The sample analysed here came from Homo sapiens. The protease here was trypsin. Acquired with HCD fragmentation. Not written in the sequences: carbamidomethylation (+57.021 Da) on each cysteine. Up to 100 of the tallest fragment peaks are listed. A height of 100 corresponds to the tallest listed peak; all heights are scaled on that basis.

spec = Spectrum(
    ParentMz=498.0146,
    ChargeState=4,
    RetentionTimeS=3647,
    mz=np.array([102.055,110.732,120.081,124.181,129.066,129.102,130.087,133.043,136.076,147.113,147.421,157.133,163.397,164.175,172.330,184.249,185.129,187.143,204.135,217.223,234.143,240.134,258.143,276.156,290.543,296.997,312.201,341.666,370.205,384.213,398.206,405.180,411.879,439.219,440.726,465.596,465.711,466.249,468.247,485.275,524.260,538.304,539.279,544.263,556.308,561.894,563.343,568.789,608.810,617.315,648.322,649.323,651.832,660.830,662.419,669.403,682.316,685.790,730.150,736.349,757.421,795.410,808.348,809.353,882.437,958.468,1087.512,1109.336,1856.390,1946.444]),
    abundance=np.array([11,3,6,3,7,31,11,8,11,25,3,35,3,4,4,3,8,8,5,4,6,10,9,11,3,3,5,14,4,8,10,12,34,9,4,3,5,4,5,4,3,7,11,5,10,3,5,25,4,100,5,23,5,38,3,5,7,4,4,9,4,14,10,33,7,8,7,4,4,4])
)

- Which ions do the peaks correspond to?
  - 147.113: y1 +K
- 276.156: y2 +E
- 439.219: y3 +Y
- 568.789: y9++
- 617.315: y10++ +P
- 411.879: y10+++
- 660.830: y11++ +S
- 485.275: b4
- 556.308: b5 +A
- 129.102: y1-H2O
- 130.087: y1-NH3
- 258.143: y2-H2O
- 651.832: y11-H2O++
- 240.134: b2-NH3
- 120.081: b2-H2O++
- 468.247: b4-NH3
- 538.304: b5-H2O
- 539.279: b5-NH3
- 370.205: b7-NH3++
- 157.133: int. AL-CO
- 185.129: int. AL
- 102.055: immonium E
- 136.076: immonium Y

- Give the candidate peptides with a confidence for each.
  {"QKVEALSPGDRQQIYEK": "confident"}

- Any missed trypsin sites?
  Missed after K2 and R11; count 2.

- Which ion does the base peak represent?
  Ion y10++ is the peak at m/z 617.315: the last 10 residues (PGDRQQIYEK), charge 2+.

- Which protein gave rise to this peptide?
  Presequence protease, mitochondrial (PITRM1, Q5JRX3), residues 524 to 540.